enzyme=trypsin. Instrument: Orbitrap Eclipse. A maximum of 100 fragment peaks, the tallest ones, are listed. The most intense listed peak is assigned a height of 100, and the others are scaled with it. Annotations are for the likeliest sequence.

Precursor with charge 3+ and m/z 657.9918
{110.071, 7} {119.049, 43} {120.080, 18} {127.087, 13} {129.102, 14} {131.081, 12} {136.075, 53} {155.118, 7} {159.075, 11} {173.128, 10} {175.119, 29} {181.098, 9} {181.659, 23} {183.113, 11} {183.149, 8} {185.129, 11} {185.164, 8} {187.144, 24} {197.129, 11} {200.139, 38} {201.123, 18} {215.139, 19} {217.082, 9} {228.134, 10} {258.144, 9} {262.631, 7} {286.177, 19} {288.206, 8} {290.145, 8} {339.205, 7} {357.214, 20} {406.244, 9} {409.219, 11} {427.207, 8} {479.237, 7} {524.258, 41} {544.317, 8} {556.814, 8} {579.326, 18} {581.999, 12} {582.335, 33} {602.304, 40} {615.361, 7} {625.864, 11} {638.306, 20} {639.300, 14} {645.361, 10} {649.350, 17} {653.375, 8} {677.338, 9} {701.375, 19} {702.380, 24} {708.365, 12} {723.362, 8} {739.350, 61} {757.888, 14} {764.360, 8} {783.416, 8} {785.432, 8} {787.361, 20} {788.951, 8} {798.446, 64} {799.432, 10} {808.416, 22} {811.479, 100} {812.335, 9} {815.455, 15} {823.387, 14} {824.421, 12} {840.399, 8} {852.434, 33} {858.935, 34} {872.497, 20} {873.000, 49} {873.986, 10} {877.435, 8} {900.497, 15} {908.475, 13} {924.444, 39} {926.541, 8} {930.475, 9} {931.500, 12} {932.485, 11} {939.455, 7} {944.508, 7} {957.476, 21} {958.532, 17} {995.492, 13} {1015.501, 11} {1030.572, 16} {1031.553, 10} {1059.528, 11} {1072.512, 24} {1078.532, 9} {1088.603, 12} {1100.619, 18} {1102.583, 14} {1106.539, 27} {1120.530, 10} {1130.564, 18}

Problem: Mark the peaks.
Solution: 110.071 is immonium H, 136.075 is immonium Y, 175.119 is y1, 181.098 is b2-CH4SO, 262.631 is y4(2+), 290.145 is y2, 427.207 is y3, 524.258 is y4, 638.306 is y5, 739.350 is y6, 787.361 is b7, 852.434 is y7, 939.455 is b9-H2O, 957.476 is b9, 1015.501 is y8, 1072.512 is y9, 1120.530 is b10

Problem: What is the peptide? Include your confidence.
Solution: M[Oxidation]PTVQVDIGYITNPHDR
Conf.: 0.99
Apparently also in the isolation window: TLAAFPVAAAQVR [z=2] - 215.139 is b2, 286.177 is b3, 357.214 is b4, 544.317 is y5, 615.361 is y6, 811.479 is y8, 1100.619 is y11